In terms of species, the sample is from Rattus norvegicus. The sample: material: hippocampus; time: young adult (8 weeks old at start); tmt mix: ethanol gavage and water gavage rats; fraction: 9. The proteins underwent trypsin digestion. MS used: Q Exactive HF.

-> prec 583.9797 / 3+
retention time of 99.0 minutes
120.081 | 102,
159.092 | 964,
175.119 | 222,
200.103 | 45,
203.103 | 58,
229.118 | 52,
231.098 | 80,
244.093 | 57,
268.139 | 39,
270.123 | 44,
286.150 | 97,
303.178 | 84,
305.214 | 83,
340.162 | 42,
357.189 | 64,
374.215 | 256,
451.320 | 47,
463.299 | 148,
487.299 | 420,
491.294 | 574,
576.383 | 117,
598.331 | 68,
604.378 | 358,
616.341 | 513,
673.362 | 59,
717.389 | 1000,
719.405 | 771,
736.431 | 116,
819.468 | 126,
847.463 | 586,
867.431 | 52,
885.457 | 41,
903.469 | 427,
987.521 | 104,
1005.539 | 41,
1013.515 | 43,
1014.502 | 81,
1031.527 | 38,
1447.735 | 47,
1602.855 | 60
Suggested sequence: [+304.2071]-WLDQWTELAQR
Confidence in the match: 0.99
Other candidates: nothing close
Elemental formula: C74[13C]7H121N19[15N]2O22; Calculated mass: 1748.9171 Da; Precursor mass error: +0.1 ppm; Explained intensity: 91%; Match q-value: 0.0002; Source protein: Neurofibromin (Nf1, P97526); Protein's organism: Rattus norvegicus; Precursor neutral mass: 1748.917 Da
Fragment matches: 175.119 (y1) | 303.178 (y2) | 374.215 (y3) | 487.299 (y4) | 616.341 (y5) | 717.389 (y6) | 903.469 (y7) | 1031.527 (y8) | 491.294 (b1) | 604.378 (b2) | 719.405 (b3) | 847.463 (b4) | 286.150 (y2-NH3) | 357.189 (y3-NH3) | 598.331 (y5-H2O) | 885.457 (y7-H2O) | 1013.515 (y8-H2O) | 1014.502 (y8-NH3) | 463.299 (a1) | 576.383 (a2) | 819.468 (a4) | 200.103 (int AQ) | 203.103 (int TE-CO) | 229.118 (int LD) | 231.098 (int TE) | 244.093 (int DQ) | 159.092 (imm(W)) | 305.214 (intact tag)